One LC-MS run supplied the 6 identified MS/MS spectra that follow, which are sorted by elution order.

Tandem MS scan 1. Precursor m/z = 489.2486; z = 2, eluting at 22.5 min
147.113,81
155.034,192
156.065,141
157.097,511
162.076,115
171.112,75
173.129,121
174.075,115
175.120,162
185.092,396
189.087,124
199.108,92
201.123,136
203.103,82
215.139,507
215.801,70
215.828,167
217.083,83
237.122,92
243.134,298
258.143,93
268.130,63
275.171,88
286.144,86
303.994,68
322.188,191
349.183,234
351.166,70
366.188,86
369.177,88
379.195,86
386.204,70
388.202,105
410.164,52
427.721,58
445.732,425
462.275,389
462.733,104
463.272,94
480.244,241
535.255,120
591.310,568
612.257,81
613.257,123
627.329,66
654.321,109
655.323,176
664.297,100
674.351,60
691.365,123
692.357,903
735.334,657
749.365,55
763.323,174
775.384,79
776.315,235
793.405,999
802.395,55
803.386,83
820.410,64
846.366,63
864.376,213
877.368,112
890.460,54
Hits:
1. SPTTELSSR | very high, 99%
Formula: C39H68N12O17; Calculated monoisotopic mass: 976.4825 Da; Protein's organism: Bos taurus
Peak labels:
147.113,81 n/a
155.034,192 n/a
156.065,141 n/a
157.097,511 a2+
162.076,115 n/a
171.112,75 int(PT-CO)
173.129,121 int(LS-CO)
174.075,115 n/a
175.120,162 y1+
185.092,396 b2+
189.087,124 n/a
199.108,92 int(PT)
201.123,136 int(LS)
203.103,82 int(TT)
215.139,507 n/a
215.801,70 n/a
215.828,167 n/a
217.083,83 n/a
237.122,92 n/a
243.134,298 n/a
258.143,93 a3+
268.130,63 b3-H2O+
275.171,88 n/a
286.144,86 b3+
303.994,68 n/a
322.188,191 n/a
349.183,234 y3+
351.166,70 n/a
366.188,86 n/a
369.177,88 b4-H2O+
379.195,86 n/a
386.204,70 n/a
388.202,105 y7-H2O++
410.164,52 n/a
427.721,58 n/a
445.732,425 y8++
462.275,389 n/a
462.733,104 n/a
463.272,94 n/a
480.244,241 precursor-H2O++
535.255,120 n/a
591.310,568 y5+
612.257,81 n/a
613.257,123 n/a
627.329,66 n/a
654.321,109 n/a
655.323,176 n/a
664.297,100 n/a
674.351,60 y6-H2O+
691.365,123 n/a
692.357,903 y6+
735.334,657 n/a
749.365,55 n/a
763.323,174 n/a
775.384,79 a8+
776.315,235 n/a
793.405,999 y7+
802.395,55 n/a
803.386,83 b8+
820.410,64 n/a
846.366,63 n/a
864.376,213 n/a
877.368,112 n/a
890.460,54 y8+
Probably co-isolated: LEAEMEQK, 2+, precursor 489.23. Ions: y1+ 147.113, b2+ 243.134, y2+ 275.171, y4+ 535.255, y5+ 664.297, y6+ 735.334, y7+ 864.376

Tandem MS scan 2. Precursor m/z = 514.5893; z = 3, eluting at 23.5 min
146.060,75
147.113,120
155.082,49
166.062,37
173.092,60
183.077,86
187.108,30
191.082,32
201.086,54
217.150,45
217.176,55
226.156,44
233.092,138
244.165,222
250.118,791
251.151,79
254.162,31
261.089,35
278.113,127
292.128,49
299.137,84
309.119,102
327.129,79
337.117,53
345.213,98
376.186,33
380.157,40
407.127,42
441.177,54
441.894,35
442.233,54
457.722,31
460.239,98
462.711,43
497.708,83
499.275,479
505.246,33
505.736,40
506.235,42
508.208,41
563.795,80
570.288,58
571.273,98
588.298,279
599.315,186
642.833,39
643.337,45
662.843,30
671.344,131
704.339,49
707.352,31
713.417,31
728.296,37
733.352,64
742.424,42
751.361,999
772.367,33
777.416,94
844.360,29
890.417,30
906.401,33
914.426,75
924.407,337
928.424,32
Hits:
1. EAGSAEPRPELSGNK | high, 90%
Formula: C63H104N20O25; Calculated monoisotopic mass: 1540.7481 Da; Protein's organism: Bos taurus
Peak labels:
146.060,75 n/a
147.113,120 y1+
155.082,49 n/a
166.062,37 n/a
173.092,60 a2+
183.077,86 b2-H2O+
187.108,30 n/a
191.082,32 n/a
201.086,54 b2+
217.150,45 n/a
217.176,55 n/a
226.156,44 n/a
233.092,138 n/a
244.165,222 n/a
250.118,791 n/a
251.151,79 n/a
254.162,31 n/a
261.089,35 n/a
278.113,127 n/a
292.128,49 n/a
299.137,84 n/a
309.119,102 n/a
327.129,79 b4-H2O+
337.117,53 n/a
345.213,98 n/a
376.186,33 n/a
380.157,40 n/a
407.127,42 n/a
441.177,54 n/a
441.894,35 n/a
442.233,54 y8-NH3++
457.722,31 n/a
460.239,98 n/a
462.711,43 n/a
497.708,83 n/a
499.275,479 y9++
505.246,33 n/a
505.736,40 n/a
506.235,42 n/a
508.208,41 n/a
563.795,80 y10++
570.288,58 n/a
571.273,98 n/a
588.298,279 n/a
599.315,186 y11++
642.833,39 y12++
643.337,45 y12++ M+1
662.843,30 n/a
671.344,131 y13++
704.339,49 n/a
707.352,31 n/a
713.417,31 n/a
728.296,37 n/a
733.352,64 n/a
742.424,42 n/a
751.361,999 n/a
772.367,33 n/a
777.416,94 n/a
844.360,29 n/a
890.417,30 n/a
906.401,33 n/a
914.426,75 n/a
924.407,337 n/a
928.424,32 n/a
Probably co-isolated: NYYQDTPK, 2+, precursor 514.74. Ions: y2+ 244.165, b2+ 278.113, y3+ 345.213, b3+ 441.177, y4+ 460.239, y5+ 588.298, y6+ 751.361, y7+ 914.426

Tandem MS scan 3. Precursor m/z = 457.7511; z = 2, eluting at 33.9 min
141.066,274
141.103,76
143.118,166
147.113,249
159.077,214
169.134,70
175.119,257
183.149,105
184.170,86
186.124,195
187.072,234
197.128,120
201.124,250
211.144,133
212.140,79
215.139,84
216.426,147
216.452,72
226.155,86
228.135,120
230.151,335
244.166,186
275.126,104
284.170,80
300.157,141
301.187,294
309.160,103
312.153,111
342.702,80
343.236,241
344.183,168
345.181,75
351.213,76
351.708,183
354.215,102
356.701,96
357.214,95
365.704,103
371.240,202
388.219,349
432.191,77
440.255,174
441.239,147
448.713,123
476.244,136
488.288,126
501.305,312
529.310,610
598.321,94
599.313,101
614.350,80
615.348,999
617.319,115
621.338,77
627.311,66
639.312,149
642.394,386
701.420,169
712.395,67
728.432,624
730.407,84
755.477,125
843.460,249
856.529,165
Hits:
1. ADINISGPK | very high, 99%
Formula: C39H67N11O14; Calculated monoisotopic mass: 913.4869 Da; Protein's organism: Bos taurus
Peak labels:
141.066,274 n/a
141.103,76 n/a
143.118,166 n/a
147.113,249 y1+
159.077,214 a2+
169.134,70 n/a
175.119,257 n/a
183.149,105 n/a
184.170,86 n/a
186.124,195 n/a
187.072,234 b2+
197.128,120 n/a
201.124,250 n/a
211.144,133 n/a
212.140,79 n/a
215.139,84 n/a
216.426,147 n/a
216.452,72 n/a
226.155,86 y2-H2O+
228.135,120 n/a
230.151,335 n/a
244.166,186 y2+
275.126,104 n/a
284.170,80 n/a
300.157,141 b3+
301.187,294 y3+
309.160,103 n/a
312.153,111 n/a
342.702,80 n/a
343.236,241 n/a
344.183,168 n/a
345.181,75 n/a
351.213,76 n/a
351.708,183 n/a
354.215,102 n/a
356.701,96 n/a
357.214,95 n/a
365.704,103 n/a
371.240,202 n/a
388.219,349 y4+
432.191,77 n/a
440.255,174 n/a
441.239,147 n/a
448.713,123 n/a
476.244,136 n/a
488.288,126 n/a
501.305,312 y5+
529.310,610 n/a
598.321,94 y6-NH3+
599.313,101 n/a
614.350,80 n/a
615.348,999 y6+
617.319,115 n/a
621.338,77 n/a
627.311,66 n/a
639.312,149 n/a
642.394,386 n/a
701.420,169 n/a
712.395,67 n/a
728.432,624 y7+
730.407,84 n/a
755.477,125 n/a
843.460,249 y8+
856.529,165 n/a

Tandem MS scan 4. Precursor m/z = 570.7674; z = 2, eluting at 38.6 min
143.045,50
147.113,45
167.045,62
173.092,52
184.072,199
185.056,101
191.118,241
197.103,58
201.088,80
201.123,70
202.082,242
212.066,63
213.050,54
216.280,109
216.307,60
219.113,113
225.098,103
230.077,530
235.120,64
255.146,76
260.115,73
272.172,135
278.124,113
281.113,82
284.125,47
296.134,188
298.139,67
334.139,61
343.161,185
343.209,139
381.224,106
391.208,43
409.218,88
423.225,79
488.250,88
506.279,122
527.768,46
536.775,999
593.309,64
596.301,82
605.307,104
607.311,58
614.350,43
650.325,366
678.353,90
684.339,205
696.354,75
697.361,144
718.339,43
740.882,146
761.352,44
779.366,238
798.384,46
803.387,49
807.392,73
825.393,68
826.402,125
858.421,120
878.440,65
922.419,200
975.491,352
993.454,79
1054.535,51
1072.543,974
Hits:
1. FADEAAM(+15.99)LEK | high, 90%
Formula: C49H77N11O18S; Calculated monoisotopic mass: 1139.5169 Da; Protein's organism: Bos taurus
Peak labels:
143.045,50 n/a
147.113,45 y1+
167.045,62 n/a
173.092,52 n/a
184.072,199 n/a
185.056,101 n/a
191.118,241 a2+
197.103,58 n/a
201.088,80 n/a
201.123,70 n/a
202.082,242 n/a
212.066,63 n/a
213.050,54 n/a
216.280,109 n/a
216.307,60 n/a
219.113,113 b2+
225.098,103 n/a
230.077,530 n/a
235.120,64 n/a
255.146,76 n/a
260.115,73 n/a
272.172,135 n/a
278.124,113 n/a
281.113,82 n/a
284.125,47 n/a
296.134,188 n/a
298.139,67 n/a
334.139,61 b3+
343.161,185 n/a
343.209,139 n/a
381.224,106 n/a
391.208,43 n/a
409.218,88 n/a
423.225,79 n/a
488.250,88 n/a
506.279,122 n/a
527.768,46 n/a
536.775,999 n/a
593.309,64 n/a
596.301,82 n/a
605.307,104 n/a
607.311,58 y5+
614.350,43 y6-CH4SO+
650.325,366 n/a
678.353,90 y6+
684.339,205 n/a
696.354,75 n/a
697.361,144 n/a
718.339,43 n/a
740.882,146 n/a
761.352,44 n/a
779.366,238 n/a
798.384,46 n/a
803.387,49 n/a
807.392,73 y7+
825.393,68 n/a
826.402,125 n/a
858.421,120 y8-CH4SO+
878.440,65 n/a
922.419,200 y8+
975.491,352 n/a
993.454,79 y9+
1054.535,51 n/a
1072.543,974 n/a
Probably co-isolated: NDIASHPPVEGSYAPR, 3+, precursor 570.61. Ions: b2+ 230.077, y2+ 272.172, b3+ 343.161, y3+ 343.209, y6+ 650.325, y7+ 779.366, y8+ 878.440, y9+ 975.491, y10+ 1072.543

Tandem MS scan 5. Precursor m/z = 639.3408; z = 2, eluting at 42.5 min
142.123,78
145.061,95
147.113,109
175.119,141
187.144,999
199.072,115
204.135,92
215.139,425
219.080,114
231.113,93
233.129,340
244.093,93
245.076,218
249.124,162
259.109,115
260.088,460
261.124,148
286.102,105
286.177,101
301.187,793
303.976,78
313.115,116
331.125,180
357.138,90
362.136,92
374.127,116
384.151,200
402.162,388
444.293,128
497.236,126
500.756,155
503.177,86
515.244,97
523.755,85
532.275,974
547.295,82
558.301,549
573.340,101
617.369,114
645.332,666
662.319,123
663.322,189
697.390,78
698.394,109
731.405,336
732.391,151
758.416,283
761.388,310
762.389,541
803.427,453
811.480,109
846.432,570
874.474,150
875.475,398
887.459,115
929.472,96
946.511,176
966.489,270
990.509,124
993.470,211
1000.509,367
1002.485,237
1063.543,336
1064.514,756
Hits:
1. LTPYADQLQTK | very high, 99%
Formula: C57H92N14O19; Calculated monoisotopic mass: 1276.6663 Da; Protein's organism: Bos taurus
Peak labels:
142.123,78 n/a
145.061,95 n/a
147.113,109 y1+
175.119,141 n/a
187.144,999 a2+
199.072,115 n/a
204.135,92 n/a
215.139,425 b2+
219.080,114 n/a
231.113,93 n/a
233.129,340 n/a
244.093,93 n/a
245.076,218 n/a
249.124,162 n/a
259.109,115 n/a
260.088,460 n/a
261.124,148 n/a
286.102,105 n/a
286.177,101 n/a
301.187,793 n/a
303.976,78 n/a
313.115,116 n/a
331.125,180 n/a
357.138,90 n/a
362.136,92 n/a
374.127,116 n/a
384.151,200 n/a
402.162,388 n/a
444.293,128 n/a
497.236,126 n/a
500.756,155 n/a
503.177,86 n/a
515.244,97 n/a
523.755,85 n/a
532.275,974 y9++
547.295,82 n/a
558.301,549 n/a
573.340,101 n/a
617.369,114 n/a
645.332,666 n/a
662.319,123 n/a
663.322,189 n/a
697.390,78 n/a
698.394,109 n/a
731.405,336 n/a
732.391,151 y6+
758.416,283 n/a
761.388,310 n/a
762.389,541 n/a
803.427,453 y7+
811.480,109 n/a
846.432,570 n/a
874.474,150 n/a
875.475,398 n/a
887.459,115 n/a
929.472,96 n/a
946.511,176 n/a
966.489,270 y8+
990.509,124 n/a
993.470,211 n/a
1000.509,367 n/a
1002.485,237 n/a
1063.543,336 y9+
1064.514,756 n/a

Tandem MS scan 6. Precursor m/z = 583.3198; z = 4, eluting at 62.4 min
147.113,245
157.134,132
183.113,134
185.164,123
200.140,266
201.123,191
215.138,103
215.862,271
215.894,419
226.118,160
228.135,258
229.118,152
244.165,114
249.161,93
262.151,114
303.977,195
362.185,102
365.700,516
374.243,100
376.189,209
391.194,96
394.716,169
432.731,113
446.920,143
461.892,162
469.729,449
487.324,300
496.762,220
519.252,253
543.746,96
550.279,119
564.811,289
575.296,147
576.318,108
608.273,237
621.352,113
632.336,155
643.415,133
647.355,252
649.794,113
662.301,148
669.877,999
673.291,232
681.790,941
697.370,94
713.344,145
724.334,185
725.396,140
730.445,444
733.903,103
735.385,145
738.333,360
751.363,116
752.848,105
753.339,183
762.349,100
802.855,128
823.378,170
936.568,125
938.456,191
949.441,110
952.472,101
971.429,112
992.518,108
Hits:
1. KLDAGHELQPLAIVDQRPSSR | high, 90%
Formula: C100H168N32O32; Calculated monoisotopic mass: 2329.2502 Da; Protein's organism: Bos taurus
Peak labels:
147.113,245 n/a
157.134,132 n/a
183.113,134 n/a
185.164,123 n/a
200.140,266 n/a
201.123,191 n/a
215.138,103 n/a
215.862,271 n/a
215.894,419 n/a
226.118,160 n/a
228.135,258 n/a
229.118,152 n/a
244.165,114 n/a
249.161,93 n/a
262.151,114 y2+
303.977,195 n/a
362.185,102 n/a
365.700,516 y6++
374.243,100 n/a
376.189,209 b7++
391.194,96 n/a
394.716,169 n/a
432.731,113 b8++
446.920,143 y12+++
461.892,162 n/a
469.729,449 n/a
487.324,300 n/a
496.762,220 b9++
519.252,253 n/a
543.746,96 n/a
550.279,119 n/a
564.811,289 y10++
575.296,147 n/a
576.318,108 n/a
608.273,237 n/a
621.352,113 y11++
632.336,155 n/a
643.415,133 n/a
647.355,252 n/a
649.794,113 n/a
662.301,148 n/a
669.877,999 y12++
673.291,232 n/a
681.790,941 n/a
697.370,94 n/a
713.344,145 n/a
724.334,185 n/a
725.396,140 y13-NH3++
730.445,444 n/a
733.903,103 y13++
735.385,145 n/a
738.333,360 n/a
751.363,116 b7+
752.848,105 n/a
753.339,183 n/a
762.349,100 n/a
802.855,128 n/a
823.378,170 n/a
936.568,125 n/a
938.456,191 n/a
949.441,110 n/a
952.472,101 n/a
971.429,112 n/a
992.518,108 b9+
Probably co-isolated: TREGNDLYHEM(+15.99)IESGVINLK, 4+, precursor 584.29. Ions: y1+ 147.113, y4+ 487.324, y6+ 643.415, b6+ 673.291, y7+ 730.445, b8+ 949.441

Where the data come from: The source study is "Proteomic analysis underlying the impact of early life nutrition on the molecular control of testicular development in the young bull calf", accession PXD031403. Taxon: Bos taurus. Holstein bull calves were fed a high or moderate plane of nutrition for the first 12 weeks of life. Testes parenchyma proteomes were compared to see how early life nutrition affects testicular development. Protein cleavage by trypsin. MS instrument: Q Exactive | fragmentation: HCD.